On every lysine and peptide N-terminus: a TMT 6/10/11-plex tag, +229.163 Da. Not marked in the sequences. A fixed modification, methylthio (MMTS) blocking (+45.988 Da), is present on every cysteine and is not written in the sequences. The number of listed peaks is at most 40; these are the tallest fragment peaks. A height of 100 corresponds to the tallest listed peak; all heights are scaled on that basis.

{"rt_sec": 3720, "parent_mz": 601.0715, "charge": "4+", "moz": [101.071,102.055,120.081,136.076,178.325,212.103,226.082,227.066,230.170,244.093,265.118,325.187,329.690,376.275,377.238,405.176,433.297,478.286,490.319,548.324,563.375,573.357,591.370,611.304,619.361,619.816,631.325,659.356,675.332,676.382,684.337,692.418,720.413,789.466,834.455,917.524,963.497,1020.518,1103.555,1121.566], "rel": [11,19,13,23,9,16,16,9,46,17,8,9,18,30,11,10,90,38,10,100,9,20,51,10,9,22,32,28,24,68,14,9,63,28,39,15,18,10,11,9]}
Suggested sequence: FTIENEGTYTVQIQDGK
Match confidence: near certain, 99%
Lower-ranked matches: none
Modifications: only the fixed ones; Chemical formula: C101[13C]8H171N23[15N]2O35; Theoretical neutral mass: 2400.2579 Da; Error: -0.4 ppm; Intensity explained: 83%; Protein match: Myomesin 2 (Myom2, Q14BI5); Position in protein: 1080-1096; Protein's organism: Mus musculus; Stretches of unproven order: Y9-V11
Fragment assignments: 376.28 y1, 433.30 y2, 548.32 y3, 676.38 y4, 789.47 y5, 917.52 y6, 377.24 b1, 478.29 b2, 591.37 b3, 720.41 b4, 834.46 b5, 963.50 b6, 1020.52 b7, 1121.57 b8, 659.36 y4-NH3, 329.69 y4-H2O^2, 573.36 b3-H2O, 1103.56 b8-H2O, 563.38 a3, 692.42 a4, 226.08 int. EN-H2O, 244.09 int. EN, 265.12 int. TY, 101.07 immonium Q, 102.06 immonium E, 120.08 immonium F, 136.08 immonium Y, 230.17 whole tag

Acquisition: The sample comes from Mus musculus. Conditions of this sample: strain: C57BL/6J; material: quadriceps muscle; extract: TiO2 phosphopeptide enrichment (acetyl-lysine flow-through); sex: female; mixed groups: young, aged, aged + Corylin, pooled reference. Proteins were proteolysed with trypsin. The experiment used Orbitrap Fusion Lumos as its mass spectrometer.